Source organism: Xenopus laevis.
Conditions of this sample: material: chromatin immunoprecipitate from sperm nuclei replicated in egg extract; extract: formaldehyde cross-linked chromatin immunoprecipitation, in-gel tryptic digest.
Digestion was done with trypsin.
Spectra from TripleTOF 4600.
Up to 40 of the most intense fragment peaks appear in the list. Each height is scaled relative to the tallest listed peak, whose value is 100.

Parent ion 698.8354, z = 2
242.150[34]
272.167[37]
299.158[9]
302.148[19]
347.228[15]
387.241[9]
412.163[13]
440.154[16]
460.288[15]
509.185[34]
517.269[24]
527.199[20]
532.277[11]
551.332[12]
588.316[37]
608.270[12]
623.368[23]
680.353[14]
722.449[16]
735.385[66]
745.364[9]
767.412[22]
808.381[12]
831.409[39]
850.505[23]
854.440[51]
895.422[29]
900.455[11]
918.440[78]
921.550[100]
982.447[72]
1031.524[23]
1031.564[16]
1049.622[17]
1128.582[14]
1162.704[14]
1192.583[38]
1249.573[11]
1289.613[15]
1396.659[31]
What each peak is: [(272.167, "y2+"), (808.381, "y6+"), (982.447, "y8+"), (1192.583, "y10+"), (1249.573, "y11+"), (302.148, "b3+"), (831.409, "y7-CH4SO+"), (918.440, "y8-CH4SO+"), (1031.524, "y9-CH4SO+"), (1128.582, "y10-CH4SO+"), (1396.659, "precursor+")]
ID: FGPLSSEM[+15.9949]M[+15.9949]IPR
Probability correct: 99%
Formula: C60H97N15O19S2
Monoisotopic mass: 1395.6527 Da
Mass error: +2.6 ppm
Share of listed intensity explained: 35%
Backbone bonds with an ion: 6 of 11
Measured neutral mass: 1395.656 Da
Residues the ladder does not order: E7-I10, P11-R12